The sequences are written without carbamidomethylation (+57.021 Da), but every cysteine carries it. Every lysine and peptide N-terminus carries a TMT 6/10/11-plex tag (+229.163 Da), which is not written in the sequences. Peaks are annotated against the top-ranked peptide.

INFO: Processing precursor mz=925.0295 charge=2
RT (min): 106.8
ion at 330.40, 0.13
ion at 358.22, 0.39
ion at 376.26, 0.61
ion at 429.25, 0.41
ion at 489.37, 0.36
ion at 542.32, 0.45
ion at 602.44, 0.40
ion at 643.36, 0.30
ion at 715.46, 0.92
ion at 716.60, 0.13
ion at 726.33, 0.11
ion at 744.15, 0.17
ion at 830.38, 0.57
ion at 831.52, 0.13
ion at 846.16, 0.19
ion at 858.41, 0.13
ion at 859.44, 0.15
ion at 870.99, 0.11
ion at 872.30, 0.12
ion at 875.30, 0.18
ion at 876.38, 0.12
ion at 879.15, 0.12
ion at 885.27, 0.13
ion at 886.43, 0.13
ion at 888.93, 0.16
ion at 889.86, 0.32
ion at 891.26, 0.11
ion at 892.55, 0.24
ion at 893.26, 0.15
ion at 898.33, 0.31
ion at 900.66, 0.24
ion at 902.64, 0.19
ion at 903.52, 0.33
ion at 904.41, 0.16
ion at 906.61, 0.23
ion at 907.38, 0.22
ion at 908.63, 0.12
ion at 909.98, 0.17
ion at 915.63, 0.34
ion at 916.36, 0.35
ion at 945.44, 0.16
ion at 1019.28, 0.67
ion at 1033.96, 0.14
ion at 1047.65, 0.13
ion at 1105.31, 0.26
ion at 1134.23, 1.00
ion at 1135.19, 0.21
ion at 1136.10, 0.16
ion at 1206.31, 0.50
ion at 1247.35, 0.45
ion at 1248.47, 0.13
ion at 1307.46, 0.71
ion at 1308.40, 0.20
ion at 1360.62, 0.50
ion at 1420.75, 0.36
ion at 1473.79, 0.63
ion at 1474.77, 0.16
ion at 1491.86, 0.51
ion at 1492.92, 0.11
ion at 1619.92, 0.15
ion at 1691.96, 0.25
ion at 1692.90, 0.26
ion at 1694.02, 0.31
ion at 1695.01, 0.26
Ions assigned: y(4) at 715.46, b(11) at 1473.79, y(1) at 376.26, y(5) at 830.38, y(11) at 1491.86, b(10) at 1360.62, b(3) at 542.32, b(2) at 429.25, y(3) at 602.44, b(1) at 358.22, y(10) at 1420.75, y(2) at 489.37, p-18^2+ at 916.36, b(4) at 643.36, y(6) at 945.44, y(4) iso1 at 716.60, b(6)-18 at 886.43, y(5) iso1 at 831.52, b(5)-18 at 726.33, y(11) iso1 at 1492.92
Leading candidate: QALTTCDDILIK (confidence 0.99)
Modified residues: only the fixed ones; Chemical formula: C75[13C]8H143N17[15N]2O25S; Mass error: +0.7 ppm; Intensity explained: 41%; Cleavages seen: 10 of 11; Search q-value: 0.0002; Observed mass: 1848.044 Da

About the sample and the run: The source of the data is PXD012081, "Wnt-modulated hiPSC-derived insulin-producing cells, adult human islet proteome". The biological material was derived from Homo sapiens. The sample: run type: fraction series; material: hiPSC-derived pancreatic endocrine cells and adult pancreatic islets (mixed in TMT pool); extract: basic pH reversed-phase peptide fraction. Digestion enzyme: trypsin. Mass spectrometer Orbitrap Fusion, fragmentation CID. The fragment scans are low resolution (about ±0.5 m/z).